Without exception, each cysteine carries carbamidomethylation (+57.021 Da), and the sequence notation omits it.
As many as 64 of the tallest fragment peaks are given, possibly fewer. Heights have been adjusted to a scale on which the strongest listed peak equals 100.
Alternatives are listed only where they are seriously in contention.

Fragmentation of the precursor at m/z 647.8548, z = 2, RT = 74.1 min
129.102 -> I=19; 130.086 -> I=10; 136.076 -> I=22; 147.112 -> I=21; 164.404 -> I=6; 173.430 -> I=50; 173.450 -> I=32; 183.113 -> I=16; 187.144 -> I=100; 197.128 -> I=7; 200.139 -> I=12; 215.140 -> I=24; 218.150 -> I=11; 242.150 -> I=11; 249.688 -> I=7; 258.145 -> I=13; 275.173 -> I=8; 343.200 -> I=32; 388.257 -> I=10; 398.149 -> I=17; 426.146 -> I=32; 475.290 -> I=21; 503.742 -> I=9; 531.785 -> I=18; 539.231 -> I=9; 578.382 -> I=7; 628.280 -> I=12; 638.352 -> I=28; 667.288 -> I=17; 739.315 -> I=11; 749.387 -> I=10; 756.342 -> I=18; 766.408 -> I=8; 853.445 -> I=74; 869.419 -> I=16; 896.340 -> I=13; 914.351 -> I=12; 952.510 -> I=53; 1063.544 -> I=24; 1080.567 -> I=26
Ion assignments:
mz,ion
129.102,y1-H2O
130.086,y1-NH3
136.076,immonium Y
147.112,y1
187.144,a2
197.128,b2-H2O
215.140,b2
242.150,LQ internal
258.145,y2-NH3
275.173,y2
343.200,b3
388.257,y3
475.290,y4
531.785,y9-H2O++
638.352,y5
749.387,y6-NH3
766.408,y6
853.445,y7
952.510,y8
1063.544,y9-NH3
1080.567,y9
Rank 1: TLQVSQYSLQK
Confidence: firm, 99%
Molecular formula: C57H95N15O19; Error: +1.7 ppm; Explained intensity: 64%; Protein: Coiled-coil domain-containing protein 73 (Ccdc73, Q8CDM4); Species: Mus musculus

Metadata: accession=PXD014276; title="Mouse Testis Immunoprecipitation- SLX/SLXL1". Organism: Mus musculus. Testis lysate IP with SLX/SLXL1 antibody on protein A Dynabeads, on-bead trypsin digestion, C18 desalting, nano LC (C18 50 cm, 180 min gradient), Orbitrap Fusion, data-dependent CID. Conditions of this sample: material: testis lysate; treatment: SLX/SLXL1 antibody immunoprecipitation. Enzyme: trypsin. Fragmentation by HCD.